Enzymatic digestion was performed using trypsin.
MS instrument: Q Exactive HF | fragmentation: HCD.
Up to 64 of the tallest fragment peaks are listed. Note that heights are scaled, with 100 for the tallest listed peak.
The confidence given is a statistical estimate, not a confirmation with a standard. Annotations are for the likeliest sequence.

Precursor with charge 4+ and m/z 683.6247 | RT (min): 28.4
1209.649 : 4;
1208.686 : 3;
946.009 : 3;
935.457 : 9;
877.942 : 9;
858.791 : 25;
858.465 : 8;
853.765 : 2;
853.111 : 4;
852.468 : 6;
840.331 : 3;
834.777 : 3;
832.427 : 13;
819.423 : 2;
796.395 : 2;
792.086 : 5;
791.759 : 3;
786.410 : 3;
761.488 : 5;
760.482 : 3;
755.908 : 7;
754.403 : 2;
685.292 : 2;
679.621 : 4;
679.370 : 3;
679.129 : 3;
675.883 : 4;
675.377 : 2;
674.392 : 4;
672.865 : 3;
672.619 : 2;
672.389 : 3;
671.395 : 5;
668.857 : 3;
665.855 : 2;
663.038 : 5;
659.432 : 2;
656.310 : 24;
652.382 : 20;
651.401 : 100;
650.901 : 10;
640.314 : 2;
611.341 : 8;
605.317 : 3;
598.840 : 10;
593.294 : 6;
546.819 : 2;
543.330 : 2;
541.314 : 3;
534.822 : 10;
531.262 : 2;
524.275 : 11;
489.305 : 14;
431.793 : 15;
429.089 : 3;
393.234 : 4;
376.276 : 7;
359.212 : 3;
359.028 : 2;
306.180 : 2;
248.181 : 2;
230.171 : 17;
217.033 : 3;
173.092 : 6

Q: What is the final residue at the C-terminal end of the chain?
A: Residue: lysine (K).

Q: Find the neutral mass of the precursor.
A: 2730.470 Da = 4 × (m/z − 1.00728).

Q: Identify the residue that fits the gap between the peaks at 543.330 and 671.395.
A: A residue mass of 128.059, that of glutamine (Q), matches the observed gap of 128.065.

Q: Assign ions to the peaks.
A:
* 230.17 = intact tag
* 431.79 = y3^2
* 489.31 = y4^2
* 832.43 = y10^2
* 534.82 = b8^2
* 877.94 = b14^2
* 935.46 = b15^2
* 611.34 = y6^2
* 755.91 = b12^2
* 376.28 = y1
* 671.40 = b4
* 792.09 = y17^3 isotope
* 679.62 = p-NH3^4 isotope
* 359.21 = b1
* 668.86 = y7^2
* 679.37 = p-NH3^4
* 791.76 = y17^3
* 543.33 = b3
* 546.82 = y5^2

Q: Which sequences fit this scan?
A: [+229.1629]-ELAQIAGRPTEDEDDK[+229.1629]EK[+229.1629] - 99%

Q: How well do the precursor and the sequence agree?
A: Calculated m/z: 683.6234; error: +1.9 ppm.

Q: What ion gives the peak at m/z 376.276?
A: The annotation at m/z 376.276 is y1, which stands for the last residue (K), charge 1+.